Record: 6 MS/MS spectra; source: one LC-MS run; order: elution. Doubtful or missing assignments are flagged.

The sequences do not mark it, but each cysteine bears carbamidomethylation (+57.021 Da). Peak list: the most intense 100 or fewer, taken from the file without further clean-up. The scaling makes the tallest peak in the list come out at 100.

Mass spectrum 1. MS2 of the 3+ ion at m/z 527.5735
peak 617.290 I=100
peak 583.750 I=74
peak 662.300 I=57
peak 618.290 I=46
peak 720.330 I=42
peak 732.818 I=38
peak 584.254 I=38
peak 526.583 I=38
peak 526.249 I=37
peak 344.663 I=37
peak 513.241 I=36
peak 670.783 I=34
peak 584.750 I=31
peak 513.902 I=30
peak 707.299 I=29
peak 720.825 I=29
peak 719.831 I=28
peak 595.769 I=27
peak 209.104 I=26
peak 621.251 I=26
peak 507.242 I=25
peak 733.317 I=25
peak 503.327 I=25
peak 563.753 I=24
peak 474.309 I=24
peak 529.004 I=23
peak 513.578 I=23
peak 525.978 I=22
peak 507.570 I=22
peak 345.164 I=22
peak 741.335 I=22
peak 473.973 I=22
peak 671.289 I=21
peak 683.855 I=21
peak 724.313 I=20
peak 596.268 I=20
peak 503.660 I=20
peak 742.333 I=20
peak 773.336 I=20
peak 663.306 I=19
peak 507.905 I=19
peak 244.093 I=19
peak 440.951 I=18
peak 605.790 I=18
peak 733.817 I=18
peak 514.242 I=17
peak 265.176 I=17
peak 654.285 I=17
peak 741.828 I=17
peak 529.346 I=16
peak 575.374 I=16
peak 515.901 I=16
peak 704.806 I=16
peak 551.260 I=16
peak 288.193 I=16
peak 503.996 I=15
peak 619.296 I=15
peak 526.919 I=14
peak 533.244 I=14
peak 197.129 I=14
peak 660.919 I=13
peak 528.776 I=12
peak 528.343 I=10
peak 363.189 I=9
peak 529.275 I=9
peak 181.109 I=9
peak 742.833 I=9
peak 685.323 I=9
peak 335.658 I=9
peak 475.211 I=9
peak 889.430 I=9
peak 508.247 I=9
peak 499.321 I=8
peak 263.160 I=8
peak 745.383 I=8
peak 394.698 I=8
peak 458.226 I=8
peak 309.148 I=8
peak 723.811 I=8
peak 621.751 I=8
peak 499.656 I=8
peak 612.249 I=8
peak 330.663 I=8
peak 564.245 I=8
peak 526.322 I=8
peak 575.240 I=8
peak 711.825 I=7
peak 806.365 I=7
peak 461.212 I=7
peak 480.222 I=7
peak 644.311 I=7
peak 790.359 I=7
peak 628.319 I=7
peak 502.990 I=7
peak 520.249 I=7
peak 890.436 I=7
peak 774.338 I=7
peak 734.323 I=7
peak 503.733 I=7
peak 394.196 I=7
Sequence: VGTR[+0.9840]CCTKPESER [90%]
PTMs: citrullination on R4 | Monoisotopic mass: 1579.7083 Da | Bonds covered: 7 of 12 | Protein's organism: Bos taurus
Explained peaks: y5 617.290, y5^2 309.148, y6 745.383, y8^2 503.733, y9^2 583.750, y10^2 662.300, y12^2 741.335, b10^2 595.769, y9-NH3^2 575.240, y12-NH3^2 732.818, y9^2 iso1 584.254, b10^2 iso1 596.268, y5 iso1 618.290, y5 iso2 619.296, y12-NH3^2 iso1 733.317, y12-NH3^2 iso2 733.817, y12-NH3^2 iso3 734.323

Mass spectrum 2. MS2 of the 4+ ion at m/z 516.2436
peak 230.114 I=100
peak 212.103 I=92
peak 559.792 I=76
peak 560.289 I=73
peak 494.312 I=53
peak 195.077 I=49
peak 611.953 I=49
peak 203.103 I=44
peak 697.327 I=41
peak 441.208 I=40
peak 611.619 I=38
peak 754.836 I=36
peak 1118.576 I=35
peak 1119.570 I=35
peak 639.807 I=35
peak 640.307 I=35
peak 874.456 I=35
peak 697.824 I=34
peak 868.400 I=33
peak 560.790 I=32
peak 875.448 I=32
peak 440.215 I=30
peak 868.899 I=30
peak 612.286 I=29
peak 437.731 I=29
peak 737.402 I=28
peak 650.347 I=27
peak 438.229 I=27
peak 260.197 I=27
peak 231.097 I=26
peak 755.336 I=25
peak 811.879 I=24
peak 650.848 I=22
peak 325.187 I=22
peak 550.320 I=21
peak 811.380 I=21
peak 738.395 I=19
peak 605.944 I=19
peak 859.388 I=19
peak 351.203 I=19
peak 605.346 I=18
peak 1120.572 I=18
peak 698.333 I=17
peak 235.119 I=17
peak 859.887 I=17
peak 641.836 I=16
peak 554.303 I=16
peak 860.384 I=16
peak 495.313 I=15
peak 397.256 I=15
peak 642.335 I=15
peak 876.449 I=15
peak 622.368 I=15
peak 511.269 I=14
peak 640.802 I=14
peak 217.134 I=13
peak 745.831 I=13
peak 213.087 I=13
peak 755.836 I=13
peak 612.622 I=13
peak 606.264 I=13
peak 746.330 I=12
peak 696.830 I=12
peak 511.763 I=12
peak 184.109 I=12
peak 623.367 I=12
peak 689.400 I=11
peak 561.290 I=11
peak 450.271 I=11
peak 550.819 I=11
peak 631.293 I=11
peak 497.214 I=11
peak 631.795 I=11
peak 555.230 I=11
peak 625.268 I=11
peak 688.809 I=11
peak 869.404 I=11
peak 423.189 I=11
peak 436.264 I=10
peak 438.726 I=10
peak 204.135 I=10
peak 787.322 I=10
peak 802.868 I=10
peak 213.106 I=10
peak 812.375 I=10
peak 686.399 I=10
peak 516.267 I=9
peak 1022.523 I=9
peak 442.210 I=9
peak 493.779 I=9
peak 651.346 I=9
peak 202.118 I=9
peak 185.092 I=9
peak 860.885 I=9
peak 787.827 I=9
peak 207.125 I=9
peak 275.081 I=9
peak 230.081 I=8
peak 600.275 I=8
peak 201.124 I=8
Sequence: TQPNLDN[+0.9840]CPFHDQPHLK [90%]
PTMs: deamidation on N7 | Monoisotopic mass: 2060.9374 Da | Bonds covered: 14 of 16 | Protein's organism: Homo sapiens
Explained peaks: y2 260.197, y3 397.256, y4 494.312, y5 622.368, y6 737.402, y7 874.456, y7^2 437.731, y8^2 511.269, y9 1118.576, y9^2 559.792, y10^2 639.807, y11^2 697.327, y12^2 754.836, y13^2 811.380, y14^2 868.400, y15^3 611.619, b2 230.114, b4 441.208, b5 554.303, y5-NH3 605.346, y10-NH3^2 631.293, y11-NH3^2 688.809, y12-H2O^2 745.831, y13-NH3^2 802.868, y14-H2O^2 859.388, b2-H2O 212.103, b2-NH3 213.087, a2 202.118, PH-CO internal 207.125, PH internal 235.119, PNL internal 325.187, PNLD internal 440.215, PFHD internal 497.214, b2-H2O iso1 213.106, y7^2 iso1 438.229, b4 iso1 442.210, y4 iso1 495.313, y9^2 iso1 560.289, y9^2 iso2 560.790, y9^2 iso3 561.290, y15^3 iso1 611.953, y15^3 iso2 612.286, y15^3 iso3 612.622, y5 iso1 623.367, y10-NH3^2 iso1 631.795, y10^2 iso1 640.307, y11^2 iso1 697.824, y12-H2O^2 iso1 746.330, y12^2 iso1 755.336, y12^2 iso2 755.836, y13^2 iso1 811.879, y13^2 iso2 812.375, y14-H2O^2 iso1 859.887, y14-H2O^2 iso2 860.384, y14-H2O^2 iso3 860.885, y14^2 iso1 868.899, y14^2 iso2 869.404, y9 iso1 1119.570, y9 iso2 1120.572

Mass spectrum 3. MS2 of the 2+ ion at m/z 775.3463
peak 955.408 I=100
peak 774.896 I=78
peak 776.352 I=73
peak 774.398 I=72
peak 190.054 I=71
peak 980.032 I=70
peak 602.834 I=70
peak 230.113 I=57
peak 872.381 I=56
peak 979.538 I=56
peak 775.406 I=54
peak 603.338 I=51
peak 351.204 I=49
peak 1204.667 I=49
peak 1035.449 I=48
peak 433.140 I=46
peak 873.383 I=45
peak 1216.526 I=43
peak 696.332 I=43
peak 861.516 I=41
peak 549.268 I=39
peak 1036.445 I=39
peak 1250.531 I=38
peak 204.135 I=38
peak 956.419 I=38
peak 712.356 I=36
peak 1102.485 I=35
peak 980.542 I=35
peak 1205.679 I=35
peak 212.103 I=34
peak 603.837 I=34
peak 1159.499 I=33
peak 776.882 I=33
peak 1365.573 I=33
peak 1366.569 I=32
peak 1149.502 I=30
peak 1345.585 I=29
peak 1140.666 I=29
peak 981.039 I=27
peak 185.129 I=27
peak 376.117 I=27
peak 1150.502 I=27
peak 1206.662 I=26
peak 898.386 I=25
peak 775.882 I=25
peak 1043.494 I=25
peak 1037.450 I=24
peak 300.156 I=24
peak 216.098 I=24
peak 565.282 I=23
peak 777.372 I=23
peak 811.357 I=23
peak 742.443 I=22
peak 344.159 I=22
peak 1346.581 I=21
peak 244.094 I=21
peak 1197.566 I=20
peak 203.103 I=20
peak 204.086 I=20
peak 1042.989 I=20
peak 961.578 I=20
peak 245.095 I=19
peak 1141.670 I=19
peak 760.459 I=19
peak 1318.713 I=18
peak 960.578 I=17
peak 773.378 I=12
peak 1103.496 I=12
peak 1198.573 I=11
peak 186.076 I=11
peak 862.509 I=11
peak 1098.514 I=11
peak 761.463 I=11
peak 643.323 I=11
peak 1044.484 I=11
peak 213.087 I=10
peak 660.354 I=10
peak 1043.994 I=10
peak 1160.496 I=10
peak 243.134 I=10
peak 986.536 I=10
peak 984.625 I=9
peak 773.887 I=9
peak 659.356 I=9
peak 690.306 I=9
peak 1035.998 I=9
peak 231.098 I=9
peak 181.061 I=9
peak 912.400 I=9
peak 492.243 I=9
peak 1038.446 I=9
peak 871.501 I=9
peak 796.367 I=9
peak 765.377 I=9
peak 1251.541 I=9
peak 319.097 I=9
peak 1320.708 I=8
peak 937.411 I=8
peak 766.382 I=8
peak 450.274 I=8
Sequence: ALDTNYCFSSTE[+14.0157]K [85%]
PTMs: methylation on E12 | Monoisotopic mass: 1548.6766 Da | Bonds covered: 7 of 12 | Protein's organism: Homo sapiens
Explained peaks: y5 565.282, y6 712.356, y7 872.381, y8 1035.449, y9 1149.502, y10 1250.531, y11 1365.573, b2 185.129, b3 300.156, y7 iso1 873.383, y8 iso1 1036.445, y8 iso2 1037.450, y8 iso3 1038.446, y9 iso1 1150.502, y10 iso1 1251.541, y11 iso1 1366.569

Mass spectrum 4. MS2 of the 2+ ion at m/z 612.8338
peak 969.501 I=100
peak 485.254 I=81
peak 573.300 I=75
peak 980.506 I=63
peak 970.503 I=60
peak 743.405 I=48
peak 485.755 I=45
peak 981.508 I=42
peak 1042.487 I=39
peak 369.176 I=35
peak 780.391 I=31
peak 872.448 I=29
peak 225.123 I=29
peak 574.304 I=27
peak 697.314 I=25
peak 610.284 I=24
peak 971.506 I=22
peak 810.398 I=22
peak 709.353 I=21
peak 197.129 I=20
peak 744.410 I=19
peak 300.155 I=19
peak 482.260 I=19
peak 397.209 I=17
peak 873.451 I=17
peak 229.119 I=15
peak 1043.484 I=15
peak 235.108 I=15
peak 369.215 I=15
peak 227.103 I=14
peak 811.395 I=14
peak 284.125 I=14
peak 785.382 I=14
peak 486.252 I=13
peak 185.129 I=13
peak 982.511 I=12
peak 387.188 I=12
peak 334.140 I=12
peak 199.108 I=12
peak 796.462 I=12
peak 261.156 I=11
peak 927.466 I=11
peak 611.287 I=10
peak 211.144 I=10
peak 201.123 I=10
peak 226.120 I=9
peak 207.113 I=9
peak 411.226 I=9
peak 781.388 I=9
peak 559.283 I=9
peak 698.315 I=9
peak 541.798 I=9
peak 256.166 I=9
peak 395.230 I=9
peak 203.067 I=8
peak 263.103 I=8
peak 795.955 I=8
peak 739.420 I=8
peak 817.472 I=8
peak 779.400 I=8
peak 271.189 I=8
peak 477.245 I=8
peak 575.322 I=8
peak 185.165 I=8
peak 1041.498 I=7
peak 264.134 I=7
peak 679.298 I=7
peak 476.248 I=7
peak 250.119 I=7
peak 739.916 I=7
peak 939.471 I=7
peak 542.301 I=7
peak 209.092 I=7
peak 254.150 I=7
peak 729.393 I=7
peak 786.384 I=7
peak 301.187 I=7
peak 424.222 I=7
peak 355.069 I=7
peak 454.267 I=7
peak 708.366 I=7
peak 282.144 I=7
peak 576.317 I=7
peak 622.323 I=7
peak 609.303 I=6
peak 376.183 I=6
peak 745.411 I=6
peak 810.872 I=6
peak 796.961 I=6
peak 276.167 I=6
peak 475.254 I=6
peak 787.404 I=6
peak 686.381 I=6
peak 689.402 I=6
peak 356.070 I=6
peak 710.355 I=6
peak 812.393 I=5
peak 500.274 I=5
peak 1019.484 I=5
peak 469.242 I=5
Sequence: AALPEGLPE[+14.0157]ASR [80%]; AALPEGLPEASR[+14.0157] [10%]
Protein's organism: Homo sapiens
Explained peaks under the best match: y4 476.248, y5 573.300, y6 686.381, y7 743.405, y8 872.448, y9 969.501, y9^2 485.254, y10^2 541.798, b3 256.166, b5 482.260, a5 454.267, EGL-H2O internal 282.144, PEG internal 284.125, EGL internal 300.155, LPEG internal 397.209, ALPE internal 411.226, y9^2 iso1 485.755, y10^2 iso1 542.301, y5 iso1 574.304, y7 iso1 744.410, y7 iso2 745.411, y8 iso1 873.451, y9 iso1 970.503, y9 iso2 971.506

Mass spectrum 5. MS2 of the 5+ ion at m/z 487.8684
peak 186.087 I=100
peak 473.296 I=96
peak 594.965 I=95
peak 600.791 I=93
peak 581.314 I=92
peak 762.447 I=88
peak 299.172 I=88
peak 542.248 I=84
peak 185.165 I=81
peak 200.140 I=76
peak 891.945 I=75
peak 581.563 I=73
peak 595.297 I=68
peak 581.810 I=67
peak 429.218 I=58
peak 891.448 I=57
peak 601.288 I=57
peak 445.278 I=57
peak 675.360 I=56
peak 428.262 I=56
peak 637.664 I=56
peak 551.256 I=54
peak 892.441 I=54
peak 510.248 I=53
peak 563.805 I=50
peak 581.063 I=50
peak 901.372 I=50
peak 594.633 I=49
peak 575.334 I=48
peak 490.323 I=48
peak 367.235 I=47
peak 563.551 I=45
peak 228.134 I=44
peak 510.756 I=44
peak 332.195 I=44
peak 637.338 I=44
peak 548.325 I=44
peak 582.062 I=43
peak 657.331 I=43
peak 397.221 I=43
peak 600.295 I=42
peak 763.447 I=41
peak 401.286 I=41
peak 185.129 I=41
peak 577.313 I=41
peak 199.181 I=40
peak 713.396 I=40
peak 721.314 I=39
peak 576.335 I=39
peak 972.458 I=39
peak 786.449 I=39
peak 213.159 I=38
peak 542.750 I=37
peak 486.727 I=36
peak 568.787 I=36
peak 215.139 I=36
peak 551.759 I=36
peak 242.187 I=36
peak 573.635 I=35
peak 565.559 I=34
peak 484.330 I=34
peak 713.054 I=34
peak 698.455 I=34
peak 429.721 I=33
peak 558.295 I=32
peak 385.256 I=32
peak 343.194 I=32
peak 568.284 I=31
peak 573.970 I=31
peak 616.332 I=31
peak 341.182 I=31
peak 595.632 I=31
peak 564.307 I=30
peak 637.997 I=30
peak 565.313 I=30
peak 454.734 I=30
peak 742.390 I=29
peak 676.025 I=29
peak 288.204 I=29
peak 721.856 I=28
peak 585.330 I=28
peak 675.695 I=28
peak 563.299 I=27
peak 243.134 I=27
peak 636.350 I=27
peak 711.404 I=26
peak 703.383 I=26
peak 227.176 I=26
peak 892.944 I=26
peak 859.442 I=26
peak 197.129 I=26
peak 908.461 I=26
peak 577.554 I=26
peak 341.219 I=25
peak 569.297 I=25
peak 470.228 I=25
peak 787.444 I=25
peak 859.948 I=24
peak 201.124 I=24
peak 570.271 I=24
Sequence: IANLLKPDKEIVQ[+0.9840]DGDHM[+15.9949]IIR [90%]
PTMs: deamidation on Q13 and oxidation on M18 | Monoisotopic mass: 2434.2890 Da | Bonds covered: 15 of 20 | Protein's organism: Homo sapiens
Explained peaks: y2 288.204, y3 401.286, y4 548.325, y5^2 343.194, y7^2 429.218, y8 972.458, y9^2 551.256, y10^2 600.791, y11^2 657.331, y12^2 721.856, y15^2 891.945, y15^3 594.965, y16^3 637.664, y17^3 675.360, y18^3 713.054, b2 185.129, b3 299.172, y4-CH4SO 484.330, y7-CH4SO^2 397.221, y8-CH4SO 908.461, y9-H2O^2 542.248, y10-CH4SO^2 568.787, y15-CH4SO^2 859.948, b7-NH3^2 367.235, KPD internal 341.182, NLL internal 341.219, PDKE internal 470.228, y7^2 iso1 429.721, y9-H2O^2 iso1 542.750, y9^2 iso1 551.759, y15^3 iso1 595.297, y15^3 iso2 595.632, y10^2 iso1 601.288, y16^3 iso1 637.997, y17^3 iso1 675.695, y17^3 iso2 676.025, y15^2 iso1 892.441, y15^2 iso2 892.944

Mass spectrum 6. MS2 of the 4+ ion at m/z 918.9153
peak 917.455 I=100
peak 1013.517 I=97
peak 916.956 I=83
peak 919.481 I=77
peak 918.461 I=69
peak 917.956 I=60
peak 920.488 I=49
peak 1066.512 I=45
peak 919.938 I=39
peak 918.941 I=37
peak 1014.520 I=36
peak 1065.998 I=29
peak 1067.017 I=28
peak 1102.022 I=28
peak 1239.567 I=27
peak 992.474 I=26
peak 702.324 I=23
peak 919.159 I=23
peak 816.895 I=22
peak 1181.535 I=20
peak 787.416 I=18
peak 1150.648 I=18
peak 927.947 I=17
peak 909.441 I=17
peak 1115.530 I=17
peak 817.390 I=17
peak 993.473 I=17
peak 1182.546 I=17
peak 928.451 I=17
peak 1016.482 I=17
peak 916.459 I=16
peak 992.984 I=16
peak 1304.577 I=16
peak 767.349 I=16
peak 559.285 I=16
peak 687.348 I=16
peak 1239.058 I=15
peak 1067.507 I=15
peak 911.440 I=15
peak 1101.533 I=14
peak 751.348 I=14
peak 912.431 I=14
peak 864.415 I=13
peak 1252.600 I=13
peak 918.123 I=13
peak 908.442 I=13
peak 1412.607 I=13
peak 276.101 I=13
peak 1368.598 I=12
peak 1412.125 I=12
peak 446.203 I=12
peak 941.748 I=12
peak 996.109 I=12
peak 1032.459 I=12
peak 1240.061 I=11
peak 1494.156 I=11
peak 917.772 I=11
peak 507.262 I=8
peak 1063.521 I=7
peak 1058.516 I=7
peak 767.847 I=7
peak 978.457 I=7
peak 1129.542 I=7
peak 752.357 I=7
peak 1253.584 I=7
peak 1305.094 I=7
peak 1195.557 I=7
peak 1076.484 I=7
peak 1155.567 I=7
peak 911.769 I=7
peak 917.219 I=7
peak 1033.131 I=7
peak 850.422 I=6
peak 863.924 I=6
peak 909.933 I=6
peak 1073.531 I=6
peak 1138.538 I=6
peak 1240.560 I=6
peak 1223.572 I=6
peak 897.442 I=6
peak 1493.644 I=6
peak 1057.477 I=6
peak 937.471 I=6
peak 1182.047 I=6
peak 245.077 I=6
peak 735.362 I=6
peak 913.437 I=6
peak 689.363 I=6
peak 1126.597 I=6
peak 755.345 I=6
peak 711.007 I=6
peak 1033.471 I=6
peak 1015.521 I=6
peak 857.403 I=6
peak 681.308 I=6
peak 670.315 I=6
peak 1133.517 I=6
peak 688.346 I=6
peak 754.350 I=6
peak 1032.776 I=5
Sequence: M[+15.9949]QGLLQYSEEDCAFEEEIRPDGYNVYRSEK selected as M+1 [99%]
PTMs: oxidation on M1 | Monoisotopic mass: 3670.6192 Da | Bonds covered: 13 of 29 | Protein's organism: Homo sapiens
Explained peaks: y8 1058.516, y9 1115.530, y15^2 927.947, y16^2 992.474, y17^2 1065.998, y17^3 711.007, y18^2 1101.533, y19^2 1181.535, y20^2 1239.058, b2 276.101, b4 446.203, b5 559.285, b6 687.348, b7 850.422, y17-NH3^2 1057.477, b6-NH3 670.315, b6 iso1 688.346, y15^2 iso1 928.451, y16^2 iso1 992.984, y19^2 iso1 1182.047, y20^2 iso1 1239.567, y20^2 iso2 1240.061, y20^2 iso3 1240.560

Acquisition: The sample was taken from Homo sapiens. Recorded for this sample: health: colorectal cancer. Protein cleavage by trypsin. Instrument used: Q Exactive. Fragmentation used: HCD.